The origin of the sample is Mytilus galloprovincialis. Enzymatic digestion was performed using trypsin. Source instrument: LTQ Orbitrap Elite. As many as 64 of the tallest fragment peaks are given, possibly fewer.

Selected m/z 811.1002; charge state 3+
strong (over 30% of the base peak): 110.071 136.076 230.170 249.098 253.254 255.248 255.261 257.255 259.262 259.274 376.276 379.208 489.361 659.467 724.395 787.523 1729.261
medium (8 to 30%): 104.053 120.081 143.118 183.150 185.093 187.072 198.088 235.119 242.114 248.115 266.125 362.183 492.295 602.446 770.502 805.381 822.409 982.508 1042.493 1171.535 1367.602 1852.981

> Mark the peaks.
104.053 is imm M | 110.071 is imm H | 136.076 is imm Y | 187.072 is internal GE | 230.170 is intact tag | 248.115 is b2-H2O | 249.098 is b2-NH3 | 266.125 is b2 | 362.183 is b3-NH3 | 376.276 is y1 | 379.208 is b3 | 489.361 is y2 | 492.295 is b4 | 602.446 is y3 | 659.467 is y4 | 770.502 is y5-NH3 | 787.523 is y5 | 805.381 is b8-NH3 | 822.409 is b8 | 1042.493 is b10 | 1171.535 is b11

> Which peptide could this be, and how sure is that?
  QHLLTGGDYGETMAAVQGLLK(tmt) | 99%

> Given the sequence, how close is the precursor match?
Using the theoretical m/z of 811.0999, one obtains an error of +0.3 ppm.